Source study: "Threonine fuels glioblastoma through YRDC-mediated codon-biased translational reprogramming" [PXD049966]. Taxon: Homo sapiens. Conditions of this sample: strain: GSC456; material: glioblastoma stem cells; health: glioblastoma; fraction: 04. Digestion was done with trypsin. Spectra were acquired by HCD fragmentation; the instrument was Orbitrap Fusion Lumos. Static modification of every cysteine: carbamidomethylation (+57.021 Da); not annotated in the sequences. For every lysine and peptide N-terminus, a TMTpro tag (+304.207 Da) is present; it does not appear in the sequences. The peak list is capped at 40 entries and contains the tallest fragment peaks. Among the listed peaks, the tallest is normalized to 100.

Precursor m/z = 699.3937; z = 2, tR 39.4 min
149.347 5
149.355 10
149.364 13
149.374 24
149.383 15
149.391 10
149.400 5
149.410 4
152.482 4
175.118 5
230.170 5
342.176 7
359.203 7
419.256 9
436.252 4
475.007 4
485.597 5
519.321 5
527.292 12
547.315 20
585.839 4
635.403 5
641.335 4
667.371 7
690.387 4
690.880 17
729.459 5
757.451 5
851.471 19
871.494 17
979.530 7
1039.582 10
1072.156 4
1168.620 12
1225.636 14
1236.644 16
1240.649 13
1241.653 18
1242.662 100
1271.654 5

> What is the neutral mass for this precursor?
1396.773 Da, obtained as 2 × (m/z − 1.00728).

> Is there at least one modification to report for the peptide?
No, nothing to report.

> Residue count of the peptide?
10 residues.

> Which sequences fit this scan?
NQPLNPAPSR, almost certain, 99%

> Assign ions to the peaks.
175.118  y1
342.176  y3-17
359.203  y3
419.256  b1
519.321  a2
527.292  y5
547.315  b2
641.335  y6
690.387  parent-18^2+
690.880  parent-17^2+
729.459  a4
757.451  b4
851.471  y8
871.494  b5
979.530  y9
1039.582  b7

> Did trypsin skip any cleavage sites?
None were missed.